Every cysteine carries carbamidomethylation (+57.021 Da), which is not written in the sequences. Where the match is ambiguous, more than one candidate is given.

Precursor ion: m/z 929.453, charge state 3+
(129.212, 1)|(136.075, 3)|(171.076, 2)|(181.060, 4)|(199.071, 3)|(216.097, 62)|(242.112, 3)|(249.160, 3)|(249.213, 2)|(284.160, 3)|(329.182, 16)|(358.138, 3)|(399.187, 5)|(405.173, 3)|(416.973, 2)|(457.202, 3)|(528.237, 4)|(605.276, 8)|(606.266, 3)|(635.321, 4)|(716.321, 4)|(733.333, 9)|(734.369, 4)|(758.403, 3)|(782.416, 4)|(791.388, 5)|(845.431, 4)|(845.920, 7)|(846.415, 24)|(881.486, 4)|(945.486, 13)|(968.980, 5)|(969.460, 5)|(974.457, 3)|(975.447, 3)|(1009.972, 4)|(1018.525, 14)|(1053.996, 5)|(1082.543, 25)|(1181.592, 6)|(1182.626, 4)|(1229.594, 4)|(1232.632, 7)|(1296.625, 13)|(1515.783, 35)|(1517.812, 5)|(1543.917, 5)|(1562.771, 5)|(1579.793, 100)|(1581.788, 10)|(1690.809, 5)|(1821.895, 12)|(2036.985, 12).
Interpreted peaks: 605.276: y_5 | 733.333: y_6 +Q | 846.415: y_7 +L | 945.486: y_8 +V | 1082.543: y_9 +H | 1181.592: y_10 +V | 1296.625: y_11 +D | 1579.793: y_14 +PSV | 1821.895: y_16 +NQ | 968.980: y_17(2+) +D | 1053.996: y_19(2+) +AV | 1229.594: y_22(2+) +YST | 216.097: b_2 +SQ | 329.182: b_3 +I | 782.416: y_7-64 | 881.486: y_8-64 | 1232.632: y_11-64 | 1562.771: y_14-17 | 1690.809: y_15-17 | 845.431: y_15-18(2+) | 845.920: y_15-17(2+) | 1009.972: y_18-17(2+) | 199.071: b_2-17 | 2036.985: b_19-17 | 1018.525: b_19-18(2+) | 284.160: int(PSV) | 358.138: int(DNQ) | 399.187: int(PSVD) | 457.202: int(VDNQ) | 635.321: int(PSVDVH) | 136.075: imm Y
What it could be:
#1 SQIYSTAVDNQPSVDVHVLQGERPM(ox) - 80%
#2 SQIYSTAVDNQPSVDVHVLQGERP(ox)M - 15%
Localization is not certain.

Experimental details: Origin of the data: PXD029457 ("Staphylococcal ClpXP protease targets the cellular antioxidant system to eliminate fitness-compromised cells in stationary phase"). The sample under study is from Staphylococcus aureus. Proteolytic enzyme: trypsin. Data acquired on Orbitrap Fusion Lumos.